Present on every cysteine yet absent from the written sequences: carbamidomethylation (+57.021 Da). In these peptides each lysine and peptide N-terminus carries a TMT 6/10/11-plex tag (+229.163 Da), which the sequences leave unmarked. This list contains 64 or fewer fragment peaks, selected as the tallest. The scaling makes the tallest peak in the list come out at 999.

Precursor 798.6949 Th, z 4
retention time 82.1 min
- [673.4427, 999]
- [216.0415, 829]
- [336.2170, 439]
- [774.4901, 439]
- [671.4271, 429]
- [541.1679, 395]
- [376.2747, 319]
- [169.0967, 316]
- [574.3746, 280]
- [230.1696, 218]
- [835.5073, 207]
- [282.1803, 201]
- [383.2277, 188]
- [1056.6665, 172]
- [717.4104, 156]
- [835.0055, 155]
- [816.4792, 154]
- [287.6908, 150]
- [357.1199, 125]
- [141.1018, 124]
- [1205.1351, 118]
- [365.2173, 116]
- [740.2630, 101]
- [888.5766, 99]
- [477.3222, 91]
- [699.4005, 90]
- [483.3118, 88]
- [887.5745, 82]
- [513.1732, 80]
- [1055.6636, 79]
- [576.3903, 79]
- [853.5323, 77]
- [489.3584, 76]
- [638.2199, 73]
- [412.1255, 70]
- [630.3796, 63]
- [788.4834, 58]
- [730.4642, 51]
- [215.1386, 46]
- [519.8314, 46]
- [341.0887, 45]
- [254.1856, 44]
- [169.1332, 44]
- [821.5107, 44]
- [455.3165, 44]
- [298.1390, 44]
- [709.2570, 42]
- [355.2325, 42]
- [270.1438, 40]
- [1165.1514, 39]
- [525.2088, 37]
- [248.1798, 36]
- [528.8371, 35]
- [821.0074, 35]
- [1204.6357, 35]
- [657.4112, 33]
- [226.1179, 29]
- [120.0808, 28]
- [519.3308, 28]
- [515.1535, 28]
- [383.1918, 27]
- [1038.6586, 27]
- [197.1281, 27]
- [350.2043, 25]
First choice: GPVFSVPVGEIKPQGVY[Phospho]DIPPTK
Reliability: 90%
Chemical formula: C138[13C]12H239N29[15N]3O41P | Precursor error: -4.6 ppm | Matched intensity: 49% | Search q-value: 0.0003 | Source protein: Enhancer of filamentation 1 (NEDD9, Q14511) | Organism: Homo sapiens | Observed mass: 3190.750 Da
Interpreted peaks:
m/z 120.0808: immonium F
m/z 216.0415: immonium Y(ph)
m/z 230.1696: cleaved tag
m/z 287.6908: y3(2+)
m/z 336.2170: y4(2+)
m/z 376.2747: y1
m/z 383.1918: internal PVGE
m/z 383.2277: internal SVPV
m/z 455.3165: a3
m/z 477.3222: y2
m/z 483.3118: b3
m/z 515.1535: internal GVY[Phospho]D
m/z 574.3746: y3
m/z 630.3796: b4
m/z 657.4112: internal GEIK
m/z 671.4271: y4
m/z 699.4005: b5-H2O
m/z 717.4104: b5
m/z 740.2630: internal PQGVY[Phospho]D
m/z 788.4834: a6
m/z 816.4792: b6
m/z 835.0055: b12(2+)
m/z 835.5073: b12(2+) M+1
m/z 853.5323: internal PVGEIK
m/z 1204.6357: b18(2+)

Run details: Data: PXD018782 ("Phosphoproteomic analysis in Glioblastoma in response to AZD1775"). The sample is from Homo sapiens. Conditions of this sample: strain: patient-derived xenograft line GBM12; material: glioblastoma xenograft tumour tissue; health: glioblastoma; method: TMT10plex labelling. Proteins were subjected to digestion with trypsin. The fragments were produced by HCD.